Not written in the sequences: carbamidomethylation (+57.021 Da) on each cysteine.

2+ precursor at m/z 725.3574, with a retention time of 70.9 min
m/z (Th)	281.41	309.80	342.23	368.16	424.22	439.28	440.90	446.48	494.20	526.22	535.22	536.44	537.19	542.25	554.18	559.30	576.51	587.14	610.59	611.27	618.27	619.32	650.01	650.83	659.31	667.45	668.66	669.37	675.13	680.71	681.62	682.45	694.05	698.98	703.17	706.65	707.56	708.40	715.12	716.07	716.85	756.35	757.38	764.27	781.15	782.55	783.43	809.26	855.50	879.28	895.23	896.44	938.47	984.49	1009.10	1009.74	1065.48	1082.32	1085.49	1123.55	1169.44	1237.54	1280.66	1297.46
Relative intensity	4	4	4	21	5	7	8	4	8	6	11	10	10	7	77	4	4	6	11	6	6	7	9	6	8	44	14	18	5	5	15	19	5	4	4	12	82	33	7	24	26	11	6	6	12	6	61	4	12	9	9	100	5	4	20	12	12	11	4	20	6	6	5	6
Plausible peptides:
  DPNNLLNDWSQK(+6) (prob. 99%)
Formula: C56[13C]6H94N18O22; Calculated mass: 1448.6991 Da; Mass error: +0.8 ppm; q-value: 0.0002; Source protein: 26S proteasome non-ATPase regulatory subunit 12 (Psmd12, Q9D8W5); Location: 420-431; Neutral mass: 1448.700 Da
Peak identities:
368.16,y3
424.22,b4-NH3
526.22,a5
537.19,b5-NH3 or y4-NH3
554.18,y4 or b5
619.32,y10^2
667.45,b6
669.37,y5
716.07,precursor-H2O^2
764.27,b7-NH3
781.15,b7
783.43,y6
879.28,b8-NH3 or y7-NH3
896.44,y7
1009.74,y8
1065.48,b9-NH3
1082.32,b9
1123.55,y9
1169.44,b10
1237.54,y10
1280.66,b11-NH3
1297.46,b11

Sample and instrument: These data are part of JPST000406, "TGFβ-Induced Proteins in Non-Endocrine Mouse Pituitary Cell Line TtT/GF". Material from Mus musculus was analysed. TtT/GF cells SILAC-labelled (light Arg/Lys vs 13C6 Arg/Lys); vehicle (light) mixed with TGFβ or SB431542 (heavy) samples; proteins fractionated into about 24 fractions; LC-MS/MS on LTQ Orbitrap. Sample conditions: strain: TtT/GF; material: cultured cells; silac mix: vehicle (light) and SB431542 TGFβ receptor I inhibitor (heavy); fraction: fraction 1. Protease used: trypsin. Acquired on LTQ Orbitrap. Fragment masses are of low resolution, good to about 0.5 m/z.